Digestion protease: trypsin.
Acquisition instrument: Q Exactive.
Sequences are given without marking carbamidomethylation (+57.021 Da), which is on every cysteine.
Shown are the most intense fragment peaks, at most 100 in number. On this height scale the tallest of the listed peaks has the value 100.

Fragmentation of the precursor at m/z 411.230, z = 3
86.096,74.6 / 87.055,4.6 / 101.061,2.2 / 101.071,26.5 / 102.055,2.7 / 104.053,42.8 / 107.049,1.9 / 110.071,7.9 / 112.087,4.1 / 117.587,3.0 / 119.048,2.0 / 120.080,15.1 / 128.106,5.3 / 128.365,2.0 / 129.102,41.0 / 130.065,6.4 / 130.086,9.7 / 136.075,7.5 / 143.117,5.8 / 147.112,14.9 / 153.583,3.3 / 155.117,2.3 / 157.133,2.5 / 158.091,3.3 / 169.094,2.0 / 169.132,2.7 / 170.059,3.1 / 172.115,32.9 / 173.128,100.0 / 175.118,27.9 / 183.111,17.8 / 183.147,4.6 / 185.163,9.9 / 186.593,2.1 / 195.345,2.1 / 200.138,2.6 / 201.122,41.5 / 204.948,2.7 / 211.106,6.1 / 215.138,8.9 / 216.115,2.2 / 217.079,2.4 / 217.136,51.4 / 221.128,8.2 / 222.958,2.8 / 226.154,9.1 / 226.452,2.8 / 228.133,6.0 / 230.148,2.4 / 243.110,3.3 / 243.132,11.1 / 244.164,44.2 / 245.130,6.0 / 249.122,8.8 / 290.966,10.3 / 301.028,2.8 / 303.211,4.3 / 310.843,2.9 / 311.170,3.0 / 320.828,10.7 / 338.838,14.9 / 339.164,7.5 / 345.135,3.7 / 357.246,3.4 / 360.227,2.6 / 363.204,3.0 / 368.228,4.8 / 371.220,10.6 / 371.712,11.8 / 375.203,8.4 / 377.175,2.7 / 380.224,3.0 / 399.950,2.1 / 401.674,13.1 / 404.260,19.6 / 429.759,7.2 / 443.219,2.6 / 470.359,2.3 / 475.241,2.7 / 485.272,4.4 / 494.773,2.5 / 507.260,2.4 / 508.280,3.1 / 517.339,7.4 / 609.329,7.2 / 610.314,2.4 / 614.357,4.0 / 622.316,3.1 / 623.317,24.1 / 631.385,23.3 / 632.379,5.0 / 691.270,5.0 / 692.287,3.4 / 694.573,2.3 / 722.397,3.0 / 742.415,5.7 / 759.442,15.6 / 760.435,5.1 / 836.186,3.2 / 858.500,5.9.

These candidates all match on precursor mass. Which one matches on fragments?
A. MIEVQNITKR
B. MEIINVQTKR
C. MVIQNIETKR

(A)

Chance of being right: 99%
Peak annotations:
- 175.118: y1
- 303.211: y2
- 404.260: y3
- 517.339: y4
- 631.385: y5
- 759.442: y6
- 380.224: y6++
- 429.759: y7++
- 245.130: b2
- 158.091: y1-NH3
- 614.357: y5-NH3
- 742.415: y6-NH3
- 371.220: y6-H2O++
- 371.712: y6-NH3++
- 485.272: y8-H2O++
- 217.136: a2
- 86.096: immonium L/I
- 87.055: immonium N
- 101.071: immonium Q
- 102.055: immonium E
- 104.053: immonium M
- 112.087: immonium R-NH3